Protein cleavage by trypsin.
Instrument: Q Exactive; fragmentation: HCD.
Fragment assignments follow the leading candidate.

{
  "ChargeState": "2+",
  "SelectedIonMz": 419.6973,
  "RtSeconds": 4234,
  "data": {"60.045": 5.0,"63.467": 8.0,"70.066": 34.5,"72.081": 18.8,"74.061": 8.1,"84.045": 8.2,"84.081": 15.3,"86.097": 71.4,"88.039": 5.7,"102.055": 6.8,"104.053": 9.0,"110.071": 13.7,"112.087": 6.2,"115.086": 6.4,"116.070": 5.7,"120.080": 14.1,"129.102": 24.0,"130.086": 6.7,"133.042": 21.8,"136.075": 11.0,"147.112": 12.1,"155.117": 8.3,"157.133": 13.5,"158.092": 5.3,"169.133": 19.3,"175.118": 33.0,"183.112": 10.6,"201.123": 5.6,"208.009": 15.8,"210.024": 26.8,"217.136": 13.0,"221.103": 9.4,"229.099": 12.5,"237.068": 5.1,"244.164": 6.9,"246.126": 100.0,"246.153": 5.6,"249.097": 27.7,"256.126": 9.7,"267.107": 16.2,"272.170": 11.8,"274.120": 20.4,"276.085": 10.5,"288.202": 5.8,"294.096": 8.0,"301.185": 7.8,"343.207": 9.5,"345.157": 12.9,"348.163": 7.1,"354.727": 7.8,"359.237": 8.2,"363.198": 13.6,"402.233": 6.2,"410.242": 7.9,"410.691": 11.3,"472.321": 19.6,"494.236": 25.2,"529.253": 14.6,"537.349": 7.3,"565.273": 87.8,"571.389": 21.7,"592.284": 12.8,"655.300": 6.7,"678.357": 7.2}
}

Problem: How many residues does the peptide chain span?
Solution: It has 7 residues.

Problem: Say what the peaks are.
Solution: 175.118 = y1 +R | 363.198 = y3 +ST | 494.236 = y4 +M | 565.273 = y5 +A | 678.357 = y6 +L | 274.120 = b2 +C[Carbamidomethyl]L | 345.157 = b3 +A | 158.092 = y1-NH3 | 133.042 = a1 | 246.126 = a2 | 410.691 = prec-H2O^2 | 60.045 = imm. S | 74.061 = imm. T | 86.097 = imm. L/I | 104.053 = imm. M | 112.087 = imm. R-NH3

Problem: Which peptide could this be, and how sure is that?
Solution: C[Carbamidomethyl]LAMSTR - 0.98

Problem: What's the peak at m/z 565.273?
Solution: m/z: 565.273 | Ion: y5 | Description: the last 5 residues (AMSTR), charge 1+